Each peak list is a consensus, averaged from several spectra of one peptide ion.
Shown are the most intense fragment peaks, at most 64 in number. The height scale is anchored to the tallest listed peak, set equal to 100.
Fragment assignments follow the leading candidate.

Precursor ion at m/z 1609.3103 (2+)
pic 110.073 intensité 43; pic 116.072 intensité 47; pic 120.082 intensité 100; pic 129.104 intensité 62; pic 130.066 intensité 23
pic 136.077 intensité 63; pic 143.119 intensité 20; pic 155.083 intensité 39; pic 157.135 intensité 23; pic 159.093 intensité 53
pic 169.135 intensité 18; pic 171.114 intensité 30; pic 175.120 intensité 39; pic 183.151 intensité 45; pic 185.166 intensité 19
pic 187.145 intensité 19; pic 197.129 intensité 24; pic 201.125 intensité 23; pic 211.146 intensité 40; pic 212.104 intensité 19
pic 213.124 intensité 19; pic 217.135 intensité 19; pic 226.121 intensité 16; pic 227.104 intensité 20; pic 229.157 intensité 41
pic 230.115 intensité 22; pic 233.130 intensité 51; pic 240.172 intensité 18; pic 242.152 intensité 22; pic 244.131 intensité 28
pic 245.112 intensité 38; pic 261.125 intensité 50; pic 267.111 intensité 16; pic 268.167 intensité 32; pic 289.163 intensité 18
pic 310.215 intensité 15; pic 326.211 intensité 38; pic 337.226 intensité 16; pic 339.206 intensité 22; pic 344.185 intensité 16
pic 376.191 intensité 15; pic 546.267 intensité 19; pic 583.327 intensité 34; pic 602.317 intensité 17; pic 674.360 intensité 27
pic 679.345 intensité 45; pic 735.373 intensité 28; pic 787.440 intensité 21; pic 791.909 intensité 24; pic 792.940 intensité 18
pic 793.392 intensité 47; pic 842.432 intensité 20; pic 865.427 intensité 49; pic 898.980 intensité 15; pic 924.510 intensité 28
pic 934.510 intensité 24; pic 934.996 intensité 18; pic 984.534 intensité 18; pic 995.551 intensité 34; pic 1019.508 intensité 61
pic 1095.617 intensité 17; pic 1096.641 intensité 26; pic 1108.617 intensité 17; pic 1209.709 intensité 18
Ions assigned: 175.120 is y1+; 289.163 is y2+; 546.267 is y4+; 674.360 is y5+; 787.440 is y6+; 924.510 is y7+; 995.551 is y8+; 1108.617 is y9+; 842.432 is y14++; 898.980 is y15++; 934.510 is y16++; 267.111 is b2+; 679.345 is b6+; 865.427 is b7+; 1019.508 is b9+; 242.152 is internal GIA; 268.167 is internal PGI; 339.206 is internal PGIA; 110.073 is imm H; 159.093 is imm W; 934.996 is y16++ M+1
Peptide: HELALDWPGIAM(+15.99)ALTLMDDIAHLKQENR (favoured) / HELALDWPGIAMALTLM(+15.99)DDIAHLKQENR (outside chance)

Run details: Sampled organism(s): Escherichia coli. Ion dissociation was performed by HCD.